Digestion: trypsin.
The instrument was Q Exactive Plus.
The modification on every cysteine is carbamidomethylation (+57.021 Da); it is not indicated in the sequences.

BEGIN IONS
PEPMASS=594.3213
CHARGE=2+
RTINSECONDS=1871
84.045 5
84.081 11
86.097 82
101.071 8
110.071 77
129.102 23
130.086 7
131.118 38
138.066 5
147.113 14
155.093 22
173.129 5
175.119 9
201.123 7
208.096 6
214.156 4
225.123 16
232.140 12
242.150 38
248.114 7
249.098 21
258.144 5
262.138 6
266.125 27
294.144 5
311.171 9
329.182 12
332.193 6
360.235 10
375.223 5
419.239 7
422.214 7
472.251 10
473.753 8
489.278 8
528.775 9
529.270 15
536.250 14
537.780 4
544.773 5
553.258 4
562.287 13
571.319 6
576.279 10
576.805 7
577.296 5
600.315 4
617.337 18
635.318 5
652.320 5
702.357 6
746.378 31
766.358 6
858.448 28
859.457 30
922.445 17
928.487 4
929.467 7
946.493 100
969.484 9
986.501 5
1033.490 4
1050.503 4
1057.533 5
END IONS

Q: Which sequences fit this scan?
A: LQSLEQEKGR
Reliability: 0.99

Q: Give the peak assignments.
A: immonium E-H2O = 84.045 | immonium K-NH3 = 84.081 | immonium L/I = 86.097 | immonium Q = 101.071 | int(SL-CO) = 173.129 | y1 = 175.119 | int(SL) = 201.123 | a2 = 214.156 | b2-NH3 = 225.123 | y2 = 232.140 | b2 = 242.150 | int(EK) = 258.144 | b3-H2O = 311.171 | b3 = 329.182 | y3 = 360.235 | y4-NH3 = 472.251 | y8^2+ = 473.753 | y4 = 489.278 | y9-H2O^2+ = 528.775 | y9-NH3^2+ = 529.270 | y9^2+ = 537.780 | y5-NH3 = 600.315 | y5 = 617.337 | y6 = 746.378 | y7 = 859.457 | y8-H2O = 928.487 | y8-NH3 = 929.467 | y8 = 946.493 | y9-NH3 = 1057.533

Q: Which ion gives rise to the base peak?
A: The ion y8 gives the peak at m/z 946.493; it corresponds to the last 8 residues (SLEQEKGR), charge 1+.